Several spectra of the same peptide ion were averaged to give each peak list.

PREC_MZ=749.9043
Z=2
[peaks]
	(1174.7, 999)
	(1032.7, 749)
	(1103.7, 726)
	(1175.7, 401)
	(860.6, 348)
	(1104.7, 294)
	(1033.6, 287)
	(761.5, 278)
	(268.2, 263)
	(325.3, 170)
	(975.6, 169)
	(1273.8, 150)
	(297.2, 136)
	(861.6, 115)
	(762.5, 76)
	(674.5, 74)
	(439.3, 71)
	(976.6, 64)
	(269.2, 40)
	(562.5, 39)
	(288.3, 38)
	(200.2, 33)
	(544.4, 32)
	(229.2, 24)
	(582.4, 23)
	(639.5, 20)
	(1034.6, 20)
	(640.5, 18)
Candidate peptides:
* GAPVAAGDVSLWSLR | near certain, 99%
PTMs: none
Formula: C67H107N19O20
Explained intensity: 92%
Order taken from the database: G1-P3, L11-S13, L14-R15
Annotation: y2 = 288.3 | a4 = 297.2 | b4 = 325.3 | a6 = 439.3 | y4-NH3 = 544.4 | b8 = 639.5 | y5 = 674.5 | y6 = 761.5 | y6 M+1 = 762.5 | y7 = 860.6 | y7 M+1 = 861.6 | y8 = 975.6 | y8 M+1 = 976.6 | y9 = 1032.7 | y9 M+1 = 1033.6 | y10 = 1103.7 | y10 M+1 = 1104.7 | y11 = 1174.7 | y11 M+1 = 1175.7 | y12 = 1273.8

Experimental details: Sample: Zea mays. Acquired with HCD fragmentation. Expect fragment mass errors of up to 0.5 m/z.